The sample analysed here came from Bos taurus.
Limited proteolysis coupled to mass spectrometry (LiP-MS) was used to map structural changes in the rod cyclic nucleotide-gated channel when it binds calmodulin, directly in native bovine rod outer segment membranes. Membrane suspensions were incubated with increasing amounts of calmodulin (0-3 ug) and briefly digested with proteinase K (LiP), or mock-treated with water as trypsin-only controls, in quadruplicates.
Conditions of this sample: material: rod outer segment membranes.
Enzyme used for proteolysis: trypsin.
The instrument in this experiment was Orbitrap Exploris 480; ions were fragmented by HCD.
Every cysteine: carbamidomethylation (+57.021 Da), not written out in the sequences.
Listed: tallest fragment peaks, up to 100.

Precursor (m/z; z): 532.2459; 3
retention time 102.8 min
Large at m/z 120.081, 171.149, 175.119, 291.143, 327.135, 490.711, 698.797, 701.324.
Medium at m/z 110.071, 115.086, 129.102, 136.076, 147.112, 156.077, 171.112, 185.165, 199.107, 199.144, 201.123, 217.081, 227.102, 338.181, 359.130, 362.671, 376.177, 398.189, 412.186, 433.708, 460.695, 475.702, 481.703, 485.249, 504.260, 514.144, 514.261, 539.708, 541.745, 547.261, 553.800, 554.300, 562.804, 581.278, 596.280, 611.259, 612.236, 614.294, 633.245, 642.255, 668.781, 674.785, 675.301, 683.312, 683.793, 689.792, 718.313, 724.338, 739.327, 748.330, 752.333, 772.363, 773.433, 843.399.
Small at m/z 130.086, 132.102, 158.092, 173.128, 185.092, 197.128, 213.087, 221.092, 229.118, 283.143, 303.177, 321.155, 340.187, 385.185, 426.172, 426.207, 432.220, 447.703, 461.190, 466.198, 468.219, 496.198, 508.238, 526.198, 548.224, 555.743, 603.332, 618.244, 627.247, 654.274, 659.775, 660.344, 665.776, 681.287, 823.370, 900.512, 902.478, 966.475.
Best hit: VVIGMDVAASEFYR plus a calcium ion in place of two protons (+37.947 Da), site not determined (fairly confident, 90%)
Fragment annotation: 120.081 = imm(F), 136.076 = imm(Y), 158.092 = y1-NH3, 171.112 = internal IG, 171.149 = a2, 175.119 = y1, 199.144 = b2, 217.081 = internal SE, 321.155 = y2-NH3, 338.181 = y2, 466.198 = y12 3+, 468.219 = y3-NH3, 485.249 = y3, 539.708 = y9-NH3 2+, 548.224 = y9 2+, 596.280 = y4-H2O, 614.294 = y4, 633.245 = y11-H2O 2+, 642.255 = y11 2+, 683.312 = y5-H2O, 689.792 = y12-H2O 2+, 698.797 = y12 2+, 701.324 = y5, 724.338 = a7, 739.327 = y13-H2O 2+, 748.330 = y13 2+, 752.333 = b7, 772.363 = y6, 823.370 = b8, 843.399 = y7